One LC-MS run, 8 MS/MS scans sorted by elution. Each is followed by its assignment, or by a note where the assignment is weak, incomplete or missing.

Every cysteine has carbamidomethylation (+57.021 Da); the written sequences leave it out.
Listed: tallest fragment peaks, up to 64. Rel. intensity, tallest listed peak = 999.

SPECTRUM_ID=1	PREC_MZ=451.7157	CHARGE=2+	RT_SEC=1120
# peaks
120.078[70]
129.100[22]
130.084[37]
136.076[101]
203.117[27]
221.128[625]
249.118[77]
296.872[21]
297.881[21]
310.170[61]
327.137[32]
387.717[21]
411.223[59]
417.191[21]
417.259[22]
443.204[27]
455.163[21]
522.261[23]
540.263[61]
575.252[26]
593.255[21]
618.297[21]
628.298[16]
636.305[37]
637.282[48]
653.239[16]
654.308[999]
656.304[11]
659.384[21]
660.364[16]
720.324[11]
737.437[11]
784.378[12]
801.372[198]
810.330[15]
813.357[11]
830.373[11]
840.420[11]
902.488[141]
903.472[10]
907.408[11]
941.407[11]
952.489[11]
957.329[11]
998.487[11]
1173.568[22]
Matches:
1) TFNETYK 99%
Modifications: none
Monoisotopic mass: 901.4181 Da
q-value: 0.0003
Marked peaks: 120.078 -> immonium F | 130.084 -> y(1)-NH3 | 136.076 -> immonium Y | 221.128 -> a(2) | 310.170 -> y(2) | 411.223 -> y(3) | 443.204 -> parent-NH3²⁺ | 522.261 -> y(4)-H2O | 540.263 -> y(4) | 575.252 -> b(5)-H2O | 593.255 -> b(5) | 636.305 -> y(5)-H2O | 637.282 -> y(5)-NH3 | 654.308 -> y(5) | 801.372 -> y(6)

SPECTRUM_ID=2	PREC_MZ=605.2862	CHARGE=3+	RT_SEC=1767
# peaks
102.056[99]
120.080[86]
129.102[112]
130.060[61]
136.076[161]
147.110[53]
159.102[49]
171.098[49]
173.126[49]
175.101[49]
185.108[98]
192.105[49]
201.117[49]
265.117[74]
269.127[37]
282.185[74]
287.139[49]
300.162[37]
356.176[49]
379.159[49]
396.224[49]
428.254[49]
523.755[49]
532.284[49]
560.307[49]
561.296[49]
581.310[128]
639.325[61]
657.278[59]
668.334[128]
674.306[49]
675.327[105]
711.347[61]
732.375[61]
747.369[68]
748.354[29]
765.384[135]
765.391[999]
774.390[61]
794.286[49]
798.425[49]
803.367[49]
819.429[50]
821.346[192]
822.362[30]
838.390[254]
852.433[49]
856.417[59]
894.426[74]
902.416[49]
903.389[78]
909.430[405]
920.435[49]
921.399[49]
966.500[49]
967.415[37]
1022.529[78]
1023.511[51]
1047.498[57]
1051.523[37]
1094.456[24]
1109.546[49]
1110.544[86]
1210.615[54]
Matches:
1) DGPQLYM[Oxidation]VEPSGVSYR 90%
Modifications: oxidation on M7
Monoisotopic mass: 1812.8353 Da
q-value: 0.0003
Marked peaks: 102.056 -> immonium E | 136.076 -> immonium Y | 396.224 -> internal GPQL | 581.310 -> y(5) | 657.278 -> b(6)-NH3 | 668.334 -> y(6) | 674.306 -> b(6) | 747.369 -> y(7)-H2O | 748.354 -> y(7)-NH3 | 765.391 -> y(7) | 821.346 -> b(7) | 856.417 -> b(8)-CH4SO | 894.426 -> y(8) | 902.416 -> b(8)-H2O | 903.389 -> b(8)-NH3 | 920.435 -> b(8)

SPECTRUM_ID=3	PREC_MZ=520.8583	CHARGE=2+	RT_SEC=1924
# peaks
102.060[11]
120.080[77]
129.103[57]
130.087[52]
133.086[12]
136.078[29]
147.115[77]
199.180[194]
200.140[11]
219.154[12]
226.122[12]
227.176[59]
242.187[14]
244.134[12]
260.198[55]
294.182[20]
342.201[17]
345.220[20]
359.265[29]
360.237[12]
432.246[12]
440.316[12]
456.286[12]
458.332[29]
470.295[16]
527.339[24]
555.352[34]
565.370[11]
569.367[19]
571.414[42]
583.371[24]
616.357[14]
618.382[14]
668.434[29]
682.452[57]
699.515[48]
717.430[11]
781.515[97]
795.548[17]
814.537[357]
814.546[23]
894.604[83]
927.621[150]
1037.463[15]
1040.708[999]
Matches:
1) LLDKLVVLK 99%
Modifications: none
Monoisotopic mass: 1039.7005 Da
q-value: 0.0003
Marked peaks: 129.103 -> y(1)-H2O | 130.087 -> y(1)-NH3 | 147.115 -> y(1) | 199.180 -> a(2) | 227.176 -> b(2) | 242.187 -> y(2)-H2O | 260.198 -> y(2) | 342.201 -> b(3) | 359.265 -> y(3) | 458.332 -> y(4) | 470.295 -> b(4) | 565.370 -> b(5)-H2O | 571.414 -> y(5) | 583.371 -> b(5) | 682.452 -> b(6) | 699.515 -> y(6) | 781.515 -> b(7) | 814.537 -> y(7) | 894.604 -> b(8) | 927.621 -> y(8) | 1040.708 -> parent

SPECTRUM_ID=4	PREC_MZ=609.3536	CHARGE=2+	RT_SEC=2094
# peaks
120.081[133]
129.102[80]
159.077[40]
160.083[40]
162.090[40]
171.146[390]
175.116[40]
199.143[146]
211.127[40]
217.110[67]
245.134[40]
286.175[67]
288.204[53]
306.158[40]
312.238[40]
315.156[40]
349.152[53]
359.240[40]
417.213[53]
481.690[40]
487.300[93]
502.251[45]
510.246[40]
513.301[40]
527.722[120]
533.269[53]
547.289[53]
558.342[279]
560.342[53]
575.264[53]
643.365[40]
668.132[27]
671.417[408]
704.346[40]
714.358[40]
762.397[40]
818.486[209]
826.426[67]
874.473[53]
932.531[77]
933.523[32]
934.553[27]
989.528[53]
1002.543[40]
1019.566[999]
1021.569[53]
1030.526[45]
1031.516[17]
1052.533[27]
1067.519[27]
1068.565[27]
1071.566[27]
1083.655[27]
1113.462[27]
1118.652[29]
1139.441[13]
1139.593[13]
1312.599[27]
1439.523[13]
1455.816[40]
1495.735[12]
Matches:
1) VVSNFLAQAIR 50%
2) VVSNFIAQAIR 50%
Marked peaks under the best match: 120.081 -> immonium F | 171.146 -> a(2) | 175.116 -> y(1) | 199.143 -> b(2) | 286.175 -> b(3) | 288.204 -> y(2) | 349.152 -> internal SNF | 359.240 -> y(3) | 487.300 -> y(4) | 547.289 -> b(5) | 558.342 -> y(5) | 671.417 -> y(6) | 818.486 -> y(7) | 932.531 -> y(8) | 1002.543 -> y(9)-NH3 | 1019.566 -> y(9) | 1118.652 -> y(10)

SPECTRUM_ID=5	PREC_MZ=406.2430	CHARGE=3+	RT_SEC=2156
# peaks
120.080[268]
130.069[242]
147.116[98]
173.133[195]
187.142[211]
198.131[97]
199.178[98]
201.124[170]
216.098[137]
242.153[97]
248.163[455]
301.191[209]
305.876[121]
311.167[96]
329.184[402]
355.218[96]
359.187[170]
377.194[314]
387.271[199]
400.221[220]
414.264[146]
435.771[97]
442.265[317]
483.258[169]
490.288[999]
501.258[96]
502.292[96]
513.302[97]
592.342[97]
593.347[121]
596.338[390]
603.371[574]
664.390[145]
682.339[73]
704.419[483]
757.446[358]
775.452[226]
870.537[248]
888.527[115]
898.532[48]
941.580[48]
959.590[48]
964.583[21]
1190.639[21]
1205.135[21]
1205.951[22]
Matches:
1) LSGAIATILETK 99%
Modifications: none
Monoisotopic mass: 1215.7075 Da
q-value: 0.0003
Marked peaks: 147.116 -> y(1) | 201.124 -> b(2) | 216.098 -> internal SGA | 248.163 -> y(2) | 311.167 -> b(4)-H2O | 329.184 -> b(4) | 359.187 -> y(3)-H2O | 435.771 -> y(8)-H2O²⁺ | 442.265 -> b(5) | 490.288 -> y(4) | 513.302 -> b(6) | 596.338 -> b(7)-H2O | 603.371 -> y(5) | 704.419 -> y(6) | 757.446 -> y(7)-H2O | 775.452 -> y(7) | 870.537 -> y(8)-H2O | 888.527 -> y(8) | 941.580 -> y(9)-H2O | 959.590 -> y(9)

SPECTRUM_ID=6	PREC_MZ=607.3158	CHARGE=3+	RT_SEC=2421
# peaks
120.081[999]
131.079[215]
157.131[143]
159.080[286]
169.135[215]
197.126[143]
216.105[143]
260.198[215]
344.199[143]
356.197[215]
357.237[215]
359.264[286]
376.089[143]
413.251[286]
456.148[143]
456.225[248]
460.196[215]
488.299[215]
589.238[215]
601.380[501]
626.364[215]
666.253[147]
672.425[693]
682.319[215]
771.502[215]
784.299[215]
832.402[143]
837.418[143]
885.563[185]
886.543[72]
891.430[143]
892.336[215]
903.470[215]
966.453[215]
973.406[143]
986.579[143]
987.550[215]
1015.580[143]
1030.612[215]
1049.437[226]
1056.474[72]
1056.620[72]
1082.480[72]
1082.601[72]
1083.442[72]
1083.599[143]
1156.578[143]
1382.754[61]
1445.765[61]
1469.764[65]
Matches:
1) GTFGGGGWNTNVALEVLK 90%
Modifications: none
Monoisotopic mass: 1818.9264 Da
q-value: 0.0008
Marked peaks: 120.081 -> immonium F | 131.079 -> a(2) | 260.198 -> y(2) | 359.264 -> y(3) | 488.299 -> y(4) | 601.380 -> y(5) | 672.425 -> y(6) | 771.502 -> y(7) | 986.579 -> y(9) | 1049.437 -> b(11) | 1082.601 -> y(10)-H2O | 1083.599 -> y(10)-NH3 | 1382.754 -> y(13)-H2O

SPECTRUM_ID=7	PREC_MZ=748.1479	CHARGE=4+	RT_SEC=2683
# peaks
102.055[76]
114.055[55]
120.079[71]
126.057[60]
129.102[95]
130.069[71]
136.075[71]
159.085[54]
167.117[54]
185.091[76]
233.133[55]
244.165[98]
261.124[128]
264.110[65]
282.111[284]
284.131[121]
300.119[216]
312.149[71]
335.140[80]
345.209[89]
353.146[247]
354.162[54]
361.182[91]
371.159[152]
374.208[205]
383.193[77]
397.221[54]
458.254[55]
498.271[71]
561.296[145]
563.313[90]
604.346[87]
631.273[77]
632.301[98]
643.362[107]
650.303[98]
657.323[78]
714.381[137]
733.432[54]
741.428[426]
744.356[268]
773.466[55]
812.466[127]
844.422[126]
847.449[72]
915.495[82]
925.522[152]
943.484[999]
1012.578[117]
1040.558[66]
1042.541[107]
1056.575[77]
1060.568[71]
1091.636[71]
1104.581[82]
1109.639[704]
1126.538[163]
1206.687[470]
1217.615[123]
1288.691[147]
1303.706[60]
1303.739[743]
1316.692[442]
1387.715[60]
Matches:
1) DPSAPYLPGEVKFEGVPPPSLAPWLTPK 90%
Modifications: none
Monoisotopic mass: 2988.5637 Da
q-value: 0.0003
Marked peaks: 102.055 -> immonium E | 120.079 -> immonium F | 129.102 -> y(1)-H2O | 136.075 -> immonium Y | 185.091 -> a(2) | 244.165 -> y(2) | 261.124 -> internal PY | 282.111 -> b(3)-H2O | 300.119 -> b(3) | 345.209 -> y(3) | 353.146 -> b(4)-H2O | 371.159 -> b(4) | 374.208 -> internal PYL | 383.193 -> internal PGEV | 397.221 -> internal PWL | 498.271 -> internal PWLT | 631.273 -> b(6) | 643.362 -> y(12)-H2O²⁺ | 657.323 -> internal PYLPGE | 741.428 -> y(6) | 744.356 -> b(7) | 812.466 -> y(7) | 1012.578 -> y(9) | 1091.636 -> y(10)-H2O | 1109.639 -> y(10) | 1126.538 -> b(11) | 1206.687 -> y(11) | 1303.739 -> y(12)

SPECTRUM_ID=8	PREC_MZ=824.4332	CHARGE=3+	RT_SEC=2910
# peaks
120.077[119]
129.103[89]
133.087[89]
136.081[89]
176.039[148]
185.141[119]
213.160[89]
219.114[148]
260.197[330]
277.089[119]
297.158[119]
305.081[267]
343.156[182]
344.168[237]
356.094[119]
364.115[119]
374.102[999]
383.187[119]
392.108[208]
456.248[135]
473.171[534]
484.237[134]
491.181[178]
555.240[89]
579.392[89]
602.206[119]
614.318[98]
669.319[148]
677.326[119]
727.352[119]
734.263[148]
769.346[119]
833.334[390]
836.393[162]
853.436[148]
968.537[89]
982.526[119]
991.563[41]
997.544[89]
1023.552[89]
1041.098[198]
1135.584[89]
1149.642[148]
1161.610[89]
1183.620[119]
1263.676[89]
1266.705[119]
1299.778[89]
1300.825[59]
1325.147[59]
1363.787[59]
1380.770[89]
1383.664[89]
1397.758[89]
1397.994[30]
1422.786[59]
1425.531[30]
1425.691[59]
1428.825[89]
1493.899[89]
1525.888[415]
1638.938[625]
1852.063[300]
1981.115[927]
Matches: no confident match

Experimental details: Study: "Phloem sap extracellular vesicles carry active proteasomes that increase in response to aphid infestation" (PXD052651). The sample comes from Cucumis melo var. momordica. The sample: material: phloem sap extracellular vesicles. Proteolysis: trypsin. Data were collected on TripleTOF 5600.